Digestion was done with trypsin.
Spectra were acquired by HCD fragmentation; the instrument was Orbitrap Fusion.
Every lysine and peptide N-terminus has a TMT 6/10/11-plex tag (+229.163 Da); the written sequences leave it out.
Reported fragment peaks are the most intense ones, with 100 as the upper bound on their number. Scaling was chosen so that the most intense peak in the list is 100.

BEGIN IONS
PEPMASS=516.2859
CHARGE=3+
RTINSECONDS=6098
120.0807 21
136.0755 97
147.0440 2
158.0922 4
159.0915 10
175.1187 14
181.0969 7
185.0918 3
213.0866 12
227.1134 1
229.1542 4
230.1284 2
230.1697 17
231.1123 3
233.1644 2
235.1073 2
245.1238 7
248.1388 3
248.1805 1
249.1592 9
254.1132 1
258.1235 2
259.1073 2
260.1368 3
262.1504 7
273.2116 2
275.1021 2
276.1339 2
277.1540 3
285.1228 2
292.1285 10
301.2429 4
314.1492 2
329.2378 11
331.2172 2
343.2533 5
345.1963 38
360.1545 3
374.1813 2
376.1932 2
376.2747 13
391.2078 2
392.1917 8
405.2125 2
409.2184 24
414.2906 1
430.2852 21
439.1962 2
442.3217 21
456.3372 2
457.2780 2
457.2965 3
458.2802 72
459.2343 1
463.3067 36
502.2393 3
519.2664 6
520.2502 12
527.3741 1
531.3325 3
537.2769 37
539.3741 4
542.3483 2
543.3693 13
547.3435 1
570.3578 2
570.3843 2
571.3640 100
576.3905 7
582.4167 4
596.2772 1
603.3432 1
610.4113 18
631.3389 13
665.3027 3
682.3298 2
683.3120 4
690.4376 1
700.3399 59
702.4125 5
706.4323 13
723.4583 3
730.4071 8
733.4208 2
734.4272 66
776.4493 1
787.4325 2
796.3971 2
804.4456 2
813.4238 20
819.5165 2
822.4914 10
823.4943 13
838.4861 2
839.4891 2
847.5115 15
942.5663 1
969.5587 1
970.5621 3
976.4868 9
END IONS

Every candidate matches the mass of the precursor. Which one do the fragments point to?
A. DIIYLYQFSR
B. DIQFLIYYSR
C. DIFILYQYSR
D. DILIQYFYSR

Option A: DIIYLYQFSR. b and y ion matches: 12 for A, 5 for B, 4 for C and 6 for D.

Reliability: 0.99
Ions assigned:
b3+ 571.3640
imm(Y) 136.0755
b2+ 458.2802
b4+ 734.4272
y5+ 700.3399
b1+ 345.1963
y4+ 537.2769
y3+ 409.2184
imm(F) 120.0807
a2+ 430.2852
y6+ 813.4238
whole tag 230.1697
b5+ 847.5115
y1+ 175.1187
a4+ 706.4323
a3+ 543.3693
y4-NH3+ 520.2502
internal-YQ 292.1285
y7+ 976.4868
internal-IY-CO 249.1592
y3-NH3+ 392.1917
y2+ 262.1504
y2-NH3+ 245.1238
y4-H2O+ 519.2664
y1-NH3+ 158.0922
y5-NH3+ 683.3120
y4-H2O++ 260.1368
internal-QF-CO 248.1388
internal-IY 277.1540
a5+ 819.5165
y5-H2O+ 682.3298
internal-FS 235.1073
y3-H2O+ 391.2078
y6-NH3+ 796.3971
internal-LYQ 405.2125
internal-YQF 439.1962
internal-QF 276.1339
Probably mixed in: VLPAPDFISK (3+, m/z 515.65): y1+ 376.2747, b2+ 442.3217, y2+ 463.3067, b3+ 539.3741, y3+ 576.3905, b4+ 610.4113, y4+ 723.4583, b6+ 822.4914, y5+ 838.4861, b7+ 969.5587